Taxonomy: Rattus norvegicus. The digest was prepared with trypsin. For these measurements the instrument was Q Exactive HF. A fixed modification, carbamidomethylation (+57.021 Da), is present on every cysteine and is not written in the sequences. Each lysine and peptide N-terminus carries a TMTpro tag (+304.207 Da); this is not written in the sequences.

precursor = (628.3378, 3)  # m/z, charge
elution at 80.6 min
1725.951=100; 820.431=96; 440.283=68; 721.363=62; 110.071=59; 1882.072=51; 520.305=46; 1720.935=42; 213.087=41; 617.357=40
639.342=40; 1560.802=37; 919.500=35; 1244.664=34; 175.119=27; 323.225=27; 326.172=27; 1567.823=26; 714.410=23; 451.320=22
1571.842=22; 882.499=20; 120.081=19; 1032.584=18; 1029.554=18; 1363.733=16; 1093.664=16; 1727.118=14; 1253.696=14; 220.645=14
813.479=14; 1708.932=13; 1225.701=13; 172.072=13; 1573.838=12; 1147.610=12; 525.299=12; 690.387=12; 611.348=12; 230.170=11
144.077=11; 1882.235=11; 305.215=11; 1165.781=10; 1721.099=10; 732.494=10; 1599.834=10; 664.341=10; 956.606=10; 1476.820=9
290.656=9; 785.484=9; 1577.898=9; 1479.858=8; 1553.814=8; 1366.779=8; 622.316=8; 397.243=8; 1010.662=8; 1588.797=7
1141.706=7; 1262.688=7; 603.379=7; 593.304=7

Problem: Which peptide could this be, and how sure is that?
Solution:
- NGYPDLVVGAFGVDR, probability 99%

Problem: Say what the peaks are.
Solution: 120.081 immonium F; 175.119 y1; 305.215 intact tag; 326.172 int. PDL; 593.304 y5; 611.348 a3; 622.316 b3-NH3; 639.342 b3; 664.341 y6; 721.363 y7; 820.431 y8; 919.500 y9; 1032.584 y10; 1147.610 y11; 1244.664 y12

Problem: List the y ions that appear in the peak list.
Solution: y1, y5, y6, y7, y8, y9, y10, y11 and y12.